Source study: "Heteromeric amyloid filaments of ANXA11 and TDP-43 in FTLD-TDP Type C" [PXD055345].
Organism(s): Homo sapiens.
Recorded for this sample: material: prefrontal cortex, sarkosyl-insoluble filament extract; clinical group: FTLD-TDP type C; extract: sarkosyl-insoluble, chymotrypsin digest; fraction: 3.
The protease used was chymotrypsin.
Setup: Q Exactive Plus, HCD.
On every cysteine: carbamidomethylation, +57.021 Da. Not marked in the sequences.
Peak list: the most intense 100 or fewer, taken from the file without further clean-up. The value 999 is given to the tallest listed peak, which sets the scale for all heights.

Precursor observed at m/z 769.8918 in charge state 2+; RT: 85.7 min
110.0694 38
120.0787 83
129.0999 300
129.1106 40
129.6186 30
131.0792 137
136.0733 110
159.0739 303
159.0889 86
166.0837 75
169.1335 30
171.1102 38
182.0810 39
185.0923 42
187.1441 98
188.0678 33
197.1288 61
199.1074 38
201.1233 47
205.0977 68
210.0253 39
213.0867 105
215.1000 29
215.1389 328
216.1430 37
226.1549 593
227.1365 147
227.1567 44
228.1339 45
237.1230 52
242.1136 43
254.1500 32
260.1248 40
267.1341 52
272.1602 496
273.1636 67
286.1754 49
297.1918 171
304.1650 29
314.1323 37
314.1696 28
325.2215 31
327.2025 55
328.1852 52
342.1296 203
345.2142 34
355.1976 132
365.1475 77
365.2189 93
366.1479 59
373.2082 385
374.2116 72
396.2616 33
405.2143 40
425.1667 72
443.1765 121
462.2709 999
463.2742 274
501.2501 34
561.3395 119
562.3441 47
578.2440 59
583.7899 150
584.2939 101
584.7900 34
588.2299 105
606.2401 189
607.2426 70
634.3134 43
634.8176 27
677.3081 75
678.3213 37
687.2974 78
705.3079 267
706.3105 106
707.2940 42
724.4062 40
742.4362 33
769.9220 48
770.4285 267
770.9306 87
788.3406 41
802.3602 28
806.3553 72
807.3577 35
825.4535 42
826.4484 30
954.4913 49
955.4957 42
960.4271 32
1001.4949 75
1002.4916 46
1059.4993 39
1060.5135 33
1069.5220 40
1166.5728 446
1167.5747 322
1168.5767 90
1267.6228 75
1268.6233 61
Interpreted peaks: y1 at 166.0837; y2 at 237.1230; y3 at 365.2189; y4 at 462.2709; y5 at 561.3395; y6 at 724.4062; y7 at 825.4535; y8 at 954.4913; y9 at 1069.5220; y10 at 1166.5728; y10^2 at 583.7899; y11 at 1267.6228; y11^2 at 634.3134; b2 at 159.0739; b3 at 272.1602; b4 at 373.2082; b3-18 at 254.1500; b4-18 at 355.1976; b9-18 at 960.4271; b10-18 at 1059.4993; a2 at 131.0792; a4 at 345.2142; int(VP-28) at 169.1335; int(PD-28) at 185.0923; int(LT-28) at 187.1441; int(VP) at 197.1288; int(TP) at 199.1074; int(PD) at 213.0867; int(LT) at 215.1389; int(PK) at 226.1549; int(ALT) at 286.1754; int(PKA) at 297.1918; int(TPD) at 314.1323; int(VPK) at 325.2215; int(PDE) at 342.1296; int(VPKA) at 396.2616; int(TPDE) at 443.1765; int(PDETY) at 606.2401; int(PDETYV) at 705.3079; immonium F at 120.0787; immonium Y at 136.0733; int(LT) 13C at 216.1430; int(PK) 13C at 227.1567; b3 13C at 273.1636; b4 13C at 374.2116; y4 13C at 463.2742; y5 13C at 562.3441; y10^2 13C at 584.2939; y10^2 13C2 at 584.7900; int(PDETY) 13C at 607.2426; y11^2 13C at 634.8176; int(PDETYV) 13C at 706.3105; y8 13C at 955.4957; y10 13C at 1167.5747; y10 13C2 at 1168.5767; y11 13C at 1268.6233
Top candidate: SALTPDETYVPKAF, 0.99
Mods: none
Formula: C71H107N15O23
Calculated monoisotopic mass: 1537.7664 Da
Bond coverage: 12 of 13
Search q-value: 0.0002
Protein match: Albumin (ALB, P02769)
Precursor neutral mass: 1537.769 Da
Order not shown by the fragments: S1-A2